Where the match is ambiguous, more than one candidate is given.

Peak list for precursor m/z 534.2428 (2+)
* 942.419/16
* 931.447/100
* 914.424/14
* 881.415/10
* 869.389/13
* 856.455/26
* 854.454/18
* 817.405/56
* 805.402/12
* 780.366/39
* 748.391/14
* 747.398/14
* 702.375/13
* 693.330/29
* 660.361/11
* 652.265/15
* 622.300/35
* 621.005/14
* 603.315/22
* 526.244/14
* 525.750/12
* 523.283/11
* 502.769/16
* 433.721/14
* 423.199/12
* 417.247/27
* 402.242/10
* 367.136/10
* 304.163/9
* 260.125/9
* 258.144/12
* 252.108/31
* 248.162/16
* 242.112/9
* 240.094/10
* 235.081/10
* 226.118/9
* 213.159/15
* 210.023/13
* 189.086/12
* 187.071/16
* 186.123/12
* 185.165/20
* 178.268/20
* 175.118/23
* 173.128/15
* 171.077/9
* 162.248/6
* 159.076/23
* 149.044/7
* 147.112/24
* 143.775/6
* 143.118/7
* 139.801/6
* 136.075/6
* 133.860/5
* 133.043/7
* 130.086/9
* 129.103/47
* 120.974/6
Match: DATSASSIC[Carbamidomethyl]R
Reliability: 99%
PTMs: carbamidomethylation on C9 | Cleavages seen: 5 of 9 | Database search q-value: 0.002 | Protein match: RNA-binding protein 44 (Rbm44, Q3V089) | Position in protein: 893-902 | Order not fixed by the main ion series: D1-A2, S6-C9
Peak identities: [(133.043, "C(cam) immonium"), (159.076, "a2"), (175.118, "y1"), (187.071, "b2"), (260.125, "a3"), (622.300, "y5"), (693.330, "y6"), (780.366, "y7"), (881.415, "y8")]
Probably co-isolated: HNDVADLER (2+), giving b2 252.108, y2 304.163, b3 367.136, y3 417.247, b6 652.265, y6 702.375, y7 817.405, y8 931.447

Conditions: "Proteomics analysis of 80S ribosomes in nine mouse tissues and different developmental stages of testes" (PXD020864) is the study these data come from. Organism of origin: Mus musculus. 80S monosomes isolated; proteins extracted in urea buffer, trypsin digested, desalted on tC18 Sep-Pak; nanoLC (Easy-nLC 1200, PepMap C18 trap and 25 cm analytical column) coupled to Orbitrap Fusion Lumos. The sample: material: testis; time: 4 weeks postnatal; extract: 80S ribosome (monosome) proteins. Proteolysis: trypsin. Acquisition: HCD on Orbitrap Fusion Lumos.